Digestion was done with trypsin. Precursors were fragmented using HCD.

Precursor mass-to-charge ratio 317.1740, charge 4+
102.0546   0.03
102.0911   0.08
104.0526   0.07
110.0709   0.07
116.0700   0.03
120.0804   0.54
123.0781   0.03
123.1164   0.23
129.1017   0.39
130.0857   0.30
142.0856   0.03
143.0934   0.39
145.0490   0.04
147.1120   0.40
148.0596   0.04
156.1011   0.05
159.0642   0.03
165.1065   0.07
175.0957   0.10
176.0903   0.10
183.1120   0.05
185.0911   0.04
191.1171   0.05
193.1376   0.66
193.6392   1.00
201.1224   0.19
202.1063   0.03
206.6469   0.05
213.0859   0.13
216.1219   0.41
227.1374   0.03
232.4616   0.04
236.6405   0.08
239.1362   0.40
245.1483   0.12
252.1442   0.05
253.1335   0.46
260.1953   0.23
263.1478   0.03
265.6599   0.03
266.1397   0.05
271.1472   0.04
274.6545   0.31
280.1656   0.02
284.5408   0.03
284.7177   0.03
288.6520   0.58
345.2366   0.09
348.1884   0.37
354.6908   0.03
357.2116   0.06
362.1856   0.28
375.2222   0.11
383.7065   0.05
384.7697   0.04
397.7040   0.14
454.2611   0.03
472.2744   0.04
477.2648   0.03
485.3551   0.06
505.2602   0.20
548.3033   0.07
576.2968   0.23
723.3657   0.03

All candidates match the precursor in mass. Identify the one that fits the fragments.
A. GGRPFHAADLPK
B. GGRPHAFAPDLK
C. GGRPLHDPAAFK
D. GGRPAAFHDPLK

Option B, GGRPHAFAPDLK. Series b and y, matched ions: 7 for A, 13 for B, 3 for C and 6 for D.

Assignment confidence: almost certain
Fragment annotation: 147.11 is y1, 260.20 is y2, 375.22 is y3, 472.27 is y4, 236.64 is y4++, 271.15 is b3, 505.26 is b5, 253.13 is b5++, 576.30 is b6, 288.65 is b6++, 723.37 is b7, 362.19 is b7++, 397.70 is b8++, 129.10 is y1-H2O, 130.09 is y1-NH3, 357.21 is y3-H2O, 454.26 is y4-H2O, 176.09 is b4-NH3++, 477.26 is a5, 548.30 is a6, 110.07 is H immonium, 120.08 is F immonium